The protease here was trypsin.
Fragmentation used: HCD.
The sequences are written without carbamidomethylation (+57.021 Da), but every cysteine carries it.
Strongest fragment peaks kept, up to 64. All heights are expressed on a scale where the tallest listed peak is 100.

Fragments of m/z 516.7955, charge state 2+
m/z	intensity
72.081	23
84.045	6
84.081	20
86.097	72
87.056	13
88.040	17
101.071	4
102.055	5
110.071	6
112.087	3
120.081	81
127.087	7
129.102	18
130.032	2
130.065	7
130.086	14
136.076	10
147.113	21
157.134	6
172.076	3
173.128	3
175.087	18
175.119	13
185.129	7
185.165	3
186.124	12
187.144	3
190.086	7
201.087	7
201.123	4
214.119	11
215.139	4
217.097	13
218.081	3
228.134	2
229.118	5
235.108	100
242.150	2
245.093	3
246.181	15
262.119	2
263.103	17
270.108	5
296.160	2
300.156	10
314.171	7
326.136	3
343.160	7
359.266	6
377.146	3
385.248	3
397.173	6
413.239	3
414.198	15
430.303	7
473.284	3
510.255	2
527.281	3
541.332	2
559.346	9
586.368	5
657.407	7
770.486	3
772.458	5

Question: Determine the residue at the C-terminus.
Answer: The residue is arginine (R).

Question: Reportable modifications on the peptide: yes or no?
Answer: No, none.

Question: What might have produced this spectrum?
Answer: FDLAIQLGR
How sure: 0.99

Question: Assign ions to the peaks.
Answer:
84.045	imm(Q-17)
86.097	imm(L/I)
88.040	imm(D)
101.071	imm(Q)
112.087	imm(R-17)
120.081	imm(F)
157.134	internal-LA-28
175.119	y1
185.129	internal-LA
201.123	internal-DL-28
229.118	internal-DL
235.108	a2
242.150	internal-IQ
245.093	b2-18
263.103	b2
300.156	internal-DLA
413.239	internal-DLAI
473.284	y4
586.368	y5
657.407	y6
770.486	y7

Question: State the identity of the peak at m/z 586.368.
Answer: The peak at m/z 586.368 is assigned to y5, which represents the last 5 residues (IQLGR), charge 1+.

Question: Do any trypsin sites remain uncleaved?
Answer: None present.

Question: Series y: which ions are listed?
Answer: y1, y4, y5, y6 and y7.